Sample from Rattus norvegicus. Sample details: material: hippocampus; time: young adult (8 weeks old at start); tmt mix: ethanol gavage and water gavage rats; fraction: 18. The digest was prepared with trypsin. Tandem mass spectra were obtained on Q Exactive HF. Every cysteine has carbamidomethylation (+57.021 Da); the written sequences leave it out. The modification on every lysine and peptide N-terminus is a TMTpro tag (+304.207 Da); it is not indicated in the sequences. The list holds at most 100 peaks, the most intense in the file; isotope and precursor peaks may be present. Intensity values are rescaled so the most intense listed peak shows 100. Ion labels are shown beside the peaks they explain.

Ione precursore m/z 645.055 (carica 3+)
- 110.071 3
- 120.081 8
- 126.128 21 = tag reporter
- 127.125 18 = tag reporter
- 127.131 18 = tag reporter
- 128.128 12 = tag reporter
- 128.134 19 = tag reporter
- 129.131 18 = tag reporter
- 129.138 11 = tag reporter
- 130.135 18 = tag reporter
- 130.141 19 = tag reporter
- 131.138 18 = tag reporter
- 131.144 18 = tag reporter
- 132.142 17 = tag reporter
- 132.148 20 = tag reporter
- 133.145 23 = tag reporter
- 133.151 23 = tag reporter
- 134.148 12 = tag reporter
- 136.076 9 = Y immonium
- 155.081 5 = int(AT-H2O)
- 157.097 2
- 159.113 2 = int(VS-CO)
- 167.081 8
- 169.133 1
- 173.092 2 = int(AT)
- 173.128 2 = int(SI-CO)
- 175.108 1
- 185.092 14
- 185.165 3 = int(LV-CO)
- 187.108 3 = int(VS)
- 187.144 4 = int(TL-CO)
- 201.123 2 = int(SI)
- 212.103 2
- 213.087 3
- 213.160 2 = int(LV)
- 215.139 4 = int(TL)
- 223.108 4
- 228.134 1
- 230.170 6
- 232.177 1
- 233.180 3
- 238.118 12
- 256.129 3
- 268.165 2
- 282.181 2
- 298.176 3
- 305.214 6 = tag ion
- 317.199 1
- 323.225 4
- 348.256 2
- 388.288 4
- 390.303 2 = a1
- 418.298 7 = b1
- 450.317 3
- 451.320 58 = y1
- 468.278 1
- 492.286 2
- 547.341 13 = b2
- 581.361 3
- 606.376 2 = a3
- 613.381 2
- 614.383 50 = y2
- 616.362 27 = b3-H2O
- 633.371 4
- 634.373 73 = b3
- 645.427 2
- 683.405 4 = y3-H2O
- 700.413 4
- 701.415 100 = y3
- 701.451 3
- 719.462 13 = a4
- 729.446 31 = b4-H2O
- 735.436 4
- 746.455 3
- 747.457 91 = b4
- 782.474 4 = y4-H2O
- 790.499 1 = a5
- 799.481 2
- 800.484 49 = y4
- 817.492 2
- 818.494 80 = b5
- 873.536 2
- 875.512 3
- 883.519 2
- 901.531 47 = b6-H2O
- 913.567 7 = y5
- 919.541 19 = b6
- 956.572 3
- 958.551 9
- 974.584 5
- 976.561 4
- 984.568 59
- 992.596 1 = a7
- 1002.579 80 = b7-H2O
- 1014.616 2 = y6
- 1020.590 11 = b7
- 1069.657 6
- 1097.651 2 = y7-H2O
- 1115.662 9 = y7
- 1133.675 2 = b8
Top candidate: LESIATTLVSYK
Chance of being right: 0.99
Mods: only the fixed ones; Formula: C76[13C]14H151N15[15N]4O26; Explained intensity: 84%; Bond coverage: 11 of 11; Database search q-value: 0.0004; Source protein: Ankyrin repeat and FYVE domain containing 1 (Ankfy1, A0A8I5Y6Q8); Location: 278-289; Precursor neutral mass: 1932.143 Da; Residues whose order the peaks leave open: none